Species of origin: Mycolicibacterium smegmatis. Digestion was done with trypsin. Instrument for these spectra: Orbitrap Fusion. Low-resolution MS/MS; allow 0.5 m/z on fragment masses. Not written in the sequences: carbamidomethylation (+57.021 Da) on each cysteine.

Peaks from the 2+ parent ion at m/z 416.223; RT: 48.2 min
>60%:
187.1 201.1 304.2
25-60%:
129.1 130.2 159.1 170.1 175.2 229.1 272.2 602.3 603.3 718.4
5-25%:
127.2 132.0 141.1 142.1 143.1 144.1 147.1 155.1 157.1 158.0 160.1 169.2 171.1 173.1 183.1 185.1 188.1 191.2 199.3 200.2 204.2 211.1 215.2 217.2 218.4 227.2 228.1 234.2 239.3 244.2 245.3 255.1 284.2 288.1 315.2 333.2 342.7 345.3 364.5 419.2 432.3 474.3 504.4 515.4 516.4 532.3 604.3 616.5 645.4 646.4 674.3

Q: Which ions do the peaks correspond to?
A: 175.2 -> y1 | 419.2 -> y3 | 603.3 -> y5 | 718.4 -> y6 | 229.1 -> b2 | 157.1 -> y1-18 | 255.1 -> y2-17 | 211.1 -> b2-18 | 201.1 -> a2 | 272.2 -> y2 or a3 | 604.3 -> y5 isotope

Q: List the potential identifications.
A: LDALM[+15.9949]PR (very strong, 99%)

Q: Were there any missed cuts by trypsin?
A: None.